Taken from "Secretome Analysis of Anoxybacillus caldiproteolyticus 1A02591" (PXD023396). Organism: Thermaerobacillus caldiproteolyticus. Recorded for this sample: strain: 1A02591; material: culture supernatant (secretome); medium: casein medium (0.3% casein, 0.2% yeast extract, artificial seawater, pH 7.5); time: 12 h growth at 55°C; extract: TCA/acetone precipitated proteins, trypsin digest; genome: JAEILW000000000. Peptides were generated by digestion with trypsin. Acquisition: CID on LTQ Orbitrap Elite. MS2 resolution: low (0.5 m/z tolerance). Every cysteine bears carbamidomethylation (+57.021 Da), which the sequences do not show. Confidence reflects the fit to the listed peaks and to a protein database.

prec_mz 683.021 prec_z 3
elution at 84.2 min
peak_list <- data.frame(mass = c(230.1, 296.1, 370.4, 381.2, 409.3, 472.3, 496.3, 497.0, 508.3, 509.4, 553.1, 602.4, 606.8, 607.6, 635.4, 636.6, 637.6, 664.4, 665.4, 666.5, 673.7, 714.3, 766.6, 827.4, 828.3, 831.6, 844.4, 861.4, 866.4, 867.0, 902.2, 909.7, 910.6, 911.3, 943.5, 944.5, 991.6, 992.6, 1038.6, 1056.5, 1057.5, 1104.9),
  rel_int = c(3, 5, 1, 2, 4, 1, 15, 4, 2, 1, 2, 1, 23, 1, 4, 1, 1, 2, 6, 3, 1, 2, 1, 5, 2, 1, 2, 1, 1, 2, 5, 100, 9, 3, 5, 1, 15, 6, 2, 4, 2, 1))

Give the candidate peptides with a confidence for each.
TQPDCIEVIPGAMPHIIR
Posterior probability: 99%
Alternatives: none

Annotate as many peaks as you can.
635.4,y5
991.6,y9
496.3,y9^2+
553.1,y10^2+
909.7,y16^2+
606.8,y16^3+
230.1,b2
943.5,b8
1056.5,b9
827.4,b7-17
636.6,y5 M+1
828.3,b7-17 M+1
944.5,b8 M+1
992.6,y9 M+1
1057.5,b9 M+1

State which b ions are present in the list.
b2, b8 and b9.

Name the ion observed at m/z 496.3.
m/z 496.3 corresponds to y9^2+, i.e. the last 9 residues (PGAMPHIIR), charge 2+.

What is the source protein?
Glycerol uptake operon antiterminator regulatory protein (HNR31_001862, A0A7V9Z6U3), residues 122 to 139.